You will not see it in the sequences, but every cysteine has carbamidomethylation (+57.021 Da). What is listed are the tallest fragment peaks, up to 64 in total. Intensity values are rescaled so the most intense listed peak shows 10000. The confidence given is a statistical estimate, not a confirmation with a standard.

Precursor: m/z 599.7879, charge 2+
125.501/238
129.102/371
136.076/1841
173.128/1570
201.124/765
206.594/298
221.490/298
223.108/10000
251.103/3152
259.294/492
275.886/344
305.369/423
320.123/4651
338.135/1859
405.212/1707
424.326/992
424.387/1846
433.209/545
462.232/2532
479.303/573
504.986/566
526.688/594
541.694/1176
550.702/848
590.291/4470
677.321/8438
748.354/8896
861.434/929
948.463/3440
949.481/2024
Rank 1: SYSLASGAGGGGSK (99%)
Mods: none
Chemical formula: C49H79N15O20
Cleavages seen: 7 of 13
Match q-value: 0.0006
Order not shown by the fragments: S1-Y2, G7-A8, G10-K14
Annotation: 223.108 -> a2, 748.354 -> y10, 677.321 -> y9, 320.123 -> b3-H2O, 590.291 -> y8, 948.463 -> y12, 251.103 -> b2, 462.232 -> y6, 338.135 -> b3, 136.076 -> Imm-Y, 405.212 -> y5, 173.128 -> int. SL-CO, 861.434 -> y11, 201.124 -> int. SL, 433.209 -> b4-H2O, 129.102 -> y1-H2O

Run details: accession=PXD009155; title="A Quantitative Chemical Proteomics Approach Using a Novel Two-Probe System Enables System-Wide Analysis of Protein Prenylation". The study's record names Homo sapiens and Mus musculus. The study develops two clickable isoprenoid analogues (YnF and YnGG) to enrich and quantify prenylated proteins in living cells by chemical proteomics. Designs include probe labelling with click chemistry and pull-down, inhibitor treatments such as the farnesyl transferase inhibitor Tipifarnib at several doses, and a Rep-1 knockout disease model for Choroideremia. The protease here was trypsin. Data acquired on Q Exactive.